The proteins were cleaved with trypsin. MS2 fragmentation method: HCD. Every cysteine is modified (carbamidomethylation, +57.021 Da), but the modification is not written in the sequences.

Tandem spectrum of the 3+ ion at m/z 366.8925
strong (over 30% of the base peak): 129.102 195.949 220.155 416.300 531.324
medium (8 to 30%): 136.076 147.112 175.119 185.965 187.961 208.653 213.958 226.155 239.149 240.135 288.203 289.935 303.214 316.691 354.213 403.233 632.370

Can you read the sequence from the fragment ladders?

With a charge of 3+, the precursor at m/z 366.8925 amounts to 1097.656 Da as a neutral molecule.

The y ladder begins at 19.018 (water plus a proton) and is read from the C-terminus:
y1 147.112: +128.094 = K
y2 303.214: +156.102 = R
y3 416.300: +113.086 = L/I
y4 531.324: +115.024 = D
y5 632.370: +101.046 = T
From the final y ion to the full peptide (MH+): 466.29 = a gap (residues unknown)

Here is the b series, read from the N-terminus and starting from a proton (1.007):
b2 226.155: +225.148 = a gap, perhaps K + P
b3 354.213: +128.058 = Q

Across the two ladders, b 354.213 to the complement of y 632.370: 113.09 = L/I

That gives <225.148>QLTDLRK; these steps do not settle the rest. Mass does not tell L from I, so L stands for either.

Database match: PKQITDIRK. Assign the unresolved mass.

225.148 = PK (calculated 225.148)
Peptide mass: 1097.656 Da (calculated).

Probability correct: 0.99
Peak identities: {"y1": 147.11, "y2": 303.21, "y3": 416.30, "y3^2": 208.65, "y4": 531.32, "y5": 632.37, "y5^2": 316.69, "b2": 226.16, "b3": 354.21, "y1-H2O": 129.10}